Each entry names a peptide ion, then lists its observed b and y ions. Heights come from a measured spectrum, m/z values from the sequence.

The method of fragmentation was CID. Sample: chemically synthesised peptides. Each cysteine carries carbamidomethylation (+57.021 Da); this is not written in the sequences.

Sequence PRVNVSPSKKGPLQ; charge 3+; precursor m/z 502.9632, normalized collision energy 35
(965.55 2.0%) <b9>
(941.54 2.0%) <y9>
(854.51 40.0%) <y8>
(837.46 9.0%) <b8>
(757.46 9.0%) <y7>
(705.41 3.0%) <y13(2+)>
(680.91 100.0%) <b13(2+)>
(670.42 6.0%) <y6>
(653.37 32.0%) <b6>
(627.36 5.0%) <y12(2+)>
(624.36 5.0%) <b12(2+)>
(575.84 4.0%) <b11(2+)>
(566.34 32.0%) <b5>
(547.33 5.0%) <b10(2+)>
(542.33 7.0%) <y5>
(483.28 4.0%) <b9(2+)>
(471.27 12.0%) <y9(2+)>
(467.27 20.0%) <b4>
(427.76 35.0%) <y8(2+)>
(419.23 9.0%) <b8(2+)>
(414.23 4.0%) <y4>
(379.23 2.0%) <y7(2+)>
(375.72 3.0%) <b7(2+)>
(357.21 3.0%) <y3>
(353.23 2.0%) <b3>
(327.19 20.0%) <b6(2+)>
(283.67 6.0%) <b5(2+)>
(260.16 2.0%) <y2>
(254.16 3.0%) <b2>
(234.14 2.0%) <b4(2+)>
(147.08 4.0%) <y1>

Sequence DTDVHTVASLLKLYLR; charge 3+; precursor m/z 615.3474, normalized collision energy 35
(1175.75 3.0%) <y10>
(1152.59 8.0%) <b11>
(1076.68 3.0%) <y9>
(1039.51 4.0%) <b10>
(1005.65 4.0%) <y8>
(926.42 4.0%) <b9>
(918.61 3.0%) <y7>
(865.00 2.0%) <y15(2+)>
(839.39 4.0%) <b8>
(835.46 4.0%) <b15(2+)>
(814.48 43.0%) <y14(2+)>
(805.53 17.0%) <y6>
(778.92 2.0%) <b14(2+)>
(768.35 4.0%) <b7>
(756.97 12.0%) <y13(2+)>
(707.43 100.0%) <y12(2+)>
(697.39 6.0%) <b13(2+)>
(692.45 29.0%) <y5>
(669.28 4.0%) <b6>
(640.85 2.0%) <b12(2+)>
(638.90 48.0%) <y11(2+)>
(588.38 14.0%) <y10(2+)>
(576.80 79.0%) <b11(2+)>
(568.24 13.0%) <b5>
(564.35 52.0%) <y4>
(538.84 8.0%) <y9(2+)>
(520.26 8.0%) <b10(2+)>
(503.33 6.0%) <y8(2+)>
(463.71 2.0%) <b9(2+)>
(459.81 2.0%) <y7(2+)>
(451.27 18.0%) <y3>
(431.18 4.0%) <b4>
(420.20 1.0%) <b8(2+)>
(403.27 8.0%) <y6(2+)>
(346.73 7.0%) <y5(2+)>
(332.11 15.0%) <b3>
(288.20 4.0%) <y2>
(226.14 1.0%) <y3(2+)>
(217.08 3.0%) <b2>
(175.12 1.0%) <y1>

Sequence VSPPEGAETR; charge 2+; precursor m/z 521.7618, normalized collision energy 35
(856.42 3.0%) <y8>
(759.36 2.0%) <y7>
(472.23 2.0%) <y9(2+)>
(428.71 100.0%) <y8(2+)>

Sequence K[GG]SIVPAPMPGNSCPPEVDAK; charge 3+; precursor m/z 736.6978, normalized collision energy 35
(1270.57 6.0%) <y12>
(1173.52 1.0%) <y11>
(1116.50 5.0%) <y10>
(1092.59 1.0%) <b10>
(1031.49 2.0%) <b19(2+)>
(1002.46 3.0%) <y9>
(995.97 3.0%) <b18(2+)>
(939.96 16.0%) <y18(2+)>
(938.51 48.0%) <b8>
(915.42 7.0%) <y8>
(888.92 3.0%) <b16(2+)>
(883.42 3.0%) <y17(2+)>
(833.88 25.0%) <y16(2+)>
(824.40 2.0%) <b15(2+)>
(785.36 1.0%) <y15(2+)>
(775.88 1.0%) <b14(2+)>
(755.39 25.0%) <y7>
(749.84 6.0%) <y14(2+)>
(727.35 26.0%) <b13(2+)>
(710.42 16.0%) <b6>
(701.31 2.0%) <y13(2+)>
(658.34 2.0%) <y6>
(647.33 8.0%) <b12(2+)>
(639.38 2.0%) <b5>
(635.79 100.0%) <y12(2+)>
(603.82 3.0%) <b11(2+)>
(561.29 1.0%) <y5>
(558.75 9.0%) <y10(2+)>
(546.80 2.0%) <b10(2+)>
(542.33 19.0%) <b4>
(518.29 1.0%) <b9(2+)>
(469.76 4.0%) <b8(2+)>
(458.22 2.0%) <y8(2+)>
(443.26 2.0%) <b3>
(432.25 4.0%) <y4>
(404.24 6.0%) <b7(2+)>
(378.20 4.0%) <y7(2+)>
(355.71 2.0%) <b6(2+)>
(333.18 2.0%) <y3>
(218.15 1.0%) <y2>

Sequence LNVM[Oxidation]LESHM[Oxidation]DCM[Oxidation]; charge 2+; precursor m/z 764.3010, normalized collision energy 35
(1362.55 44.0%) <b11>
(1300.47 10.0%) <y10>
(1202.52 94.0%) <b10>
(1201.40 46.0%) <y9>
(1087.49 17.0%) <b9>
(1054.36 71.0%) <y8>
(941.28 77.0%) <y7>
(940.46 11.0%) <b8>
(812.24 100.0%) <y6>
(803.40 14.0%) <b7>
(725.21 49.0%) <y5>
(716.36 50.0%) <b6>
(707.76 19.0%) <y11(2+)>
(681.78 79.0%) <b11(2+)>
(650.74 99.0%) <y10(2+)>
(601.76 26.0%) <b10(2+)>
(588.15 24.0%) <y4>
(587.32 35.0%) <b5>
(544.25 1.0%) <b9(2+)>
(527.69 2.0%) <y8(2+)>
(474.24 27.0%) <b4>
(470.73 1.0%) <b8(2+)>
(441.11 9.0%) <y3>
(327.20 18.0%) <b3>
(326.08 42.0%) <y2>
(228.13 17.0%) <b2>

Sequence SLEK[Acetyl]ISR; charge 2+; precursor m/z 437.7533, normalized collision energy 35
(700.39 8.0%) <b6>
(674.38 100.0%) <y5>
(613.36 13.0%) <b5>
(545.34 29.0%) <y4>
(500.27 14.0%) <b4>
(394.24 4.0%) <y6(2+)>
(375.24 23.0%) <y3>
(337.70 39.0%) <y5(2+)>
(330.17 9.0%) <b3>
(273.17 1.0%) <y4(2+)>
(262.15 26.0%) <y2>
(201.12 31.0%) <b2>
(175.12 9.0%) <y1>

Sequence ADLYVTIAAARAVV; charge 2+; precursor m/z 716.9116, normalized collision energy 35
(1246.75 4.3%) <y12>
(1145.63 52.2%) <b11>
(918.49 8.7%) <b9>
(871.54 13.0%) <y9>
(847.46 8.7%) <b8>
(776.42 8.7%) <b7>
(681.39 17.4%) <y13(2+)>
(663.33 34.8%) <b6>
(658.37 34.8%) <b13(2+)>
(657.40 17.4%) <y7>
(608.84 43.5%) <b12(2+)>
(586.37 17.4%) <y6>
(573.32 100.0%) <b11(2+)>
(562.29 8.7%) <b5>
(515.33 13.0%) <y5>

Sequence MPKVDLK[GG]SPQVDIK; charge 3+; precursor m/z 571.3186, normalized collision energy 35
(1013.54 7.0%) <b8>
(926.51 6.0%) <b7>
(790.95 100.0%) <y13(2+)>
(786.44 36.0%) <y7>
(783.42 11.0%) <b13(2+)>
(742.43 13.0%) <y12(2+)>
(726.88 57.0%) <b12(2+)>
(699.40 45.0%) <y6>
(684.37 10.0%) <b6>
(678.38 2.0%) <y11(2+)>
(669.37 6.0%) <b11(2+)>
(628.85 2.0%) <y10(2+)>
(619.83 5.0%) <b10(2+)>
(602.35 4.0%) <y5>
(555.80 7.0%) <b9(2+)>
(514.79 12.0%) <y8(2+)>
(507.28 41.0%) <b8(2+)>
(474.29 4.0%) <y4>
(463.76 23.0%) <b7(2+)>
(456.26 5.0%) <b4>
(393.72 5.0%) <y7(2+)>
(375.22 4.0%) <y3>
(357.20 3.0%) <b3>
(350.21 8.0%) <y6(2+)>
(342.69 1.0%) <b6(2+)>
(260.20 27.0%) <y2>
(229.10 2.0%) <b2>

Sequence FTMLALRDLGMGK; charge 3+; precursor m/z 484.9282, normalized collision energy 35
(653.84 10.0%) <b12(2+)>
(653.35 14.0%) <y12(2+)>
(620.31 3.0%) <y6>
(602.83 100.0%) <y11(2+)>
(537.31 14.0%) <y10(2+)>
(505.28 2.0%) <y5>
(474.75 2.0%) <b8(2+)>
(445.25 3.0%) <y8(2+)>
(417.24 1.0%) <b7(2+)>
(392.20 2.0%) <y4>
(249.12 10.0%) <b2>

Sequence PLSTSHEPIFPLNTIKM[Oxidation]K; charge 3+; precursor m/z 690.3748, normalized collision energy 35
(1319.70 3.0%) <b12>
(1317.76 6.1%) <y11>
(1109.56 46.5%) <b10>
(1107.62 9.1%) <y9>
(986.53 13.1%) <y17(2+)>
(962.49 40.4%) <b9>
(962.01 32.3%) <b17(2+)>
(960.55 67.7%) <y8>
(929.99 100.0%) <y16(2+)>
(888.49 8.1%) <b16(2+)>
(886.47 18.2%) <y15(2+)>
(863.50 15.1%) <y7>
(849.41 11.1%) <b8>
(835.95 21.2%) <y14(2+)>
(824.44 7.1%) <b15(2+)>
(792.43 23.2%) <y13(2+)>
(767.90 6.1%) <b14(2+)>
(752.36 36.4%) <b7>
(750.42 26.3%) <y6>
(723.90 23.2%) <y12(2+)>
(717.37 8.1%) <b13(2+)>
(660.35 21.2%) <b12(2+)>
(659.38 61.6%) <y11(2+)>
(636.37 21.2%) <y5>
(623.31 16.2%) <b6>
(610.86 11.1%) <y10(2+)>
(603.81 23.2%) <b11(2+)>
(555.28 34.4%) <b10(2+)>
(554.32 44.4%) <y9(2+)>
(535.33 8.1%) <y4>
(486.26 3.0%) <b5>
(481.75 22.2%) <b9(2+)>
(480.78 64.6%) <y8(2+)>
(432.25 4.0%) <y7(2+)>
(425.21 12.1%) <b8(2+)>
(422.24 6.1%) <y3>
(399.22 2.0%) <b4>
(376.68 5.1%) <b7(2+)>
(375.71 4.0%) <y6(2+)>
(312.16 1.0%) <b6(2+)>
(298.18 5.1%) <b3>
(294.15 4.0%) <y2>
(268.17 1.0%) <y4(2+)>
(211.14 8.1%) <b2>

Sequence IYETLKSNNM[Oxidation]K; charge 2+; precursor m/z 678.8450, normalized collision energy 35
(1210.58 11.8%) <b10>
(1080.54 41.2%) <y9>
(1063.54 23.5%) <b9>
(951.49 58.8%) <y8>
(949.50 5.9%) <b8>
(850.45 35.3%) <y7>
(835.46 17.7%) <b7>
(737.36 88.2%) <y6>
(622.30 100.0%) <y10(2+)>
(620.33 29.4%) <b5>
(609.27 94.1%) <y5>
(605.79 11.8%) <b10(2+)>
(540.77 52.9%) <y9(2+)>
(532.27 35.3%) <b9(2+)>
(522.23 17.7%) <y4>
(507.24 29.4%) <b4>
(476.25 17.7%) <y8(2+)>
(406.20 17.7%) <b3>
(277.15 29.4%) <b2>

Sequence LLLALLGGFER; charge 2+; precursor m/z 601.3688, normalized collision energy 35
(1027.62 4.0%) <b10>
(975.56 21.0%) <y9>
(898.58 4.0%) <b9>
(862.48 19.0%) <y8>
(791.44 26.0%) <y7>
(751.51 5.0%) <b8>
(694.49 24.0%) <b7>
(678.36 47.0%) <y6>
(637.46 64.0%) <b6>
(565.27 100.0%) <y5>
(524.38 42.0%) <b5>
(508.25 33.0%) <y4>
(488.28 15.0%) <y9(2+)>
(451.23 7.0%) <y3>
(411.30 20.0%) <b4>
(340.26 6.0%) <b3>
(304.16 4.0%) <y2>
(227.18 8.0%) <b2>

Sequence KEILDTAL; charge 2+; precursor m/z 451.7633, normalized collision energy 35
(771.42 100.0%) <b7>
(700.39 14.0%) <b6>
(645.38 2.0%) <y6>
(599.34 17.0%) <b5>
(532.30 8.0%) <y5>
(484.31 22.0%) <b4>
(419.21 17.0%) <y4>
(386.22 17.0%) <b7(2+)>
(371.23 10.0%) <b3>
(350.70 1.0%) <b6(2+)>
(304.19 9.0%) <y3>
(203.14 5.0%) <y2>
(132.10 8.0%) <y1>